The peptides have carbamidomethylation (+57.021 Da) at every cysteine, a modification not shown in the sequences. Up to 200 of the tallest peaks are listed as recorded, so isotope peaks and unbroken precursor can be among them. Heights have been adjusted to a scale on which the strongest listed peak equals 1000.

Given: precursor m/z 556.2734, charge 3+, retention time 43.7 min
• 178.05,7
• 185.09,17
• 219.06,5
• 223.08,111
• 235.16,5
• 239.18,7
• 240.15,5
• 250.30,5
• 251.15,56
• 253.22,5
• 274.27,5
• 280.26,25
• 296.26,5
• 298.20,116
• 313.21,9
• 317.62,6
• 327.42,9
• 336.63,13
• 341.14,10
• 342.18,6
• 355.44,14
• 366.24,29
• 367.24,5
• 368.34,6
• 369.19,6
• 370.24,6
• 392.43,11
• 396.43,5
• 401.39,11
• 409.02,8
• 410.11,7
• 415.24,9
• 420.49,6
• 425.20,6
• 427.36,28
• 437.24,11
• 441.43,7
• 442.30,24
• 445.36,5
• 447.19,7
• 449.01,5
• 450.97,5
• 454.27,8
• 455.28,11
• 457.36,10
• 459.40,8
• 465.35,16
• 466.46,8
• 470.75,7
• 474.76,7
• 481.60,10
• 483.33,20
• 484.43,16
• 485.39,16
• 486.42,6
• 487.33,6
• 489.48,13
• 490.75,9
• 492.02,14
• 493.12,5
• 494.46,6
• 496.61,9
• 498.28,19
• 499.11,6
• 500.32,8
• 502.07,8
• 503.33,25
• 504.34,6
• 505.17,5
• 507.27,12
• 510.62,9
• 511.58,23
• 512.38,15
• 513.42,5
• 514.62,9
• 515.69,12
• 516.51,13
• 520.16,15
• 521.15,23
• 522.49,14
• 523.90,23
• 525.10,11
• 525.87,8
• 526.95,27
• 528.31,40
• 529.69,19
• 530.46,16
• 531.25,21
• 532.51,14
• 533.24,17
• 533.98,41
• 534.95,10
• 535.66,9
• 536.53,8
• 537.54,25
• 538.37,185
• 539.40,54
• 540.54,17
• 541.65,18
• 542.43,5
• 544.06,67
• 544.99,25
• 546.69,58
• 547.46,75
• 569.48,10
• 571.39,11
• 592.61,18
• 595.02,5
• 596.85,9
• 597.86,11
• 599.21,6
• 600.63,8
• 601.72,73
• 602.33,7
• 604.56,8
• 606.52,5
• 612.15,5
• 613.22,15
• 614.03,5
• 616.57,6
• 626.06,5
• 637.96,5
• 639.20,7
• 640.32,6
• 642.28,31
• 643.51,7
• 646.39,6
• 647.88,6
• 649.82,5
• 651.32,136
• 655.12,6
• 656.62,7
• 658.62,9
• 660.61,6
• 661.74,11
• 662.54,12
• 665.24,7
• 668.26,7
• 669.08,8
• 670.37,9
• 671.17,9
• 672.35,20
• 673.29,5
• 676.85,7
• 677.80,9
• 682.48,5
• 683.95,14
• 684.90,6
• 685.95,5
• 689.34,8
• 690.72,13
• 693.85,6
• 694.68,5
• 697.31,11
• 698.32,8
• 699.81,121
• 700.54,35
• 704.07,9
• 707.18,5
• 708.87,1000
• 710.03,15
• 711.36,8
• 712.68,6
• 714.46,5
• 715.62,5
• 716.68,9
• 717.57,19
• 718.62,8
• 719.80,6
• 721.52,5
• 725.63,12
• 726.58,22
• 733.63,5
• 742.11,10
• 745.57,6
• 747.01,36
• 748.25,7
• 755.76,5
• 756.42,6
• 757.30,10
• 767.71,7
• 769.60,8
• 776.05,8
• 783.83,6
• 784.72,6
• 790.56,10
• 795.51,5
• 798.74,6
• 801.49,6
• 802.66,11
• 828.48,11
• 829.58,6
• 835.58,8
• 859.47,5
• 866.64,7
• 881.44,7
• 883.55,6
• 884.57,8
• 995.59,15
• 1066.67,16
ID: SYDVK[+8.0142]PPAETEEQR[+10.0083]
ID confidence: very strong, 99%
Could also be: -
Calculated mass: 1665.7965 Da
Intensity explained: 38%
Source protein: 2,3-bisphosphoglycerate-dependent phosphoglycerate mutase (gpmA, A6QJQ5)
Protein positions: 116-129
Observed mass: 1665.798 Da
Order not shown by the fragments: S1-Y2, V4-K5, P6-E9, T10-E11, E12-R14
Ions assigned: 442.30 is y3; 672.35 is y5; 533.98 is y9²⁺; 651.32 is y11²⁺; 708.87 is y12²⁺; 251.15 is b2; 366.24 is b3; 699.81 is y12-H2O²⁺; 223.08 is a2; 367.24 is b3 13C; 673.29 is y5 13C

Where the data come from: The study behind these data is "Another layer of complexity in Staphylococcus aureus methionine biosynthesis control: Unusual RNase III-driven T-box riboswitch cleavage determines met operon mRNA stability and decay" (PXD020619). The biological material was derived from Staphylococcus aureus subsp. aureus str. Newman. Enzyme: trypsin. Fragmentation technique: CID. Fragments were measured at unit resolution, so match them within 0.5 m/z.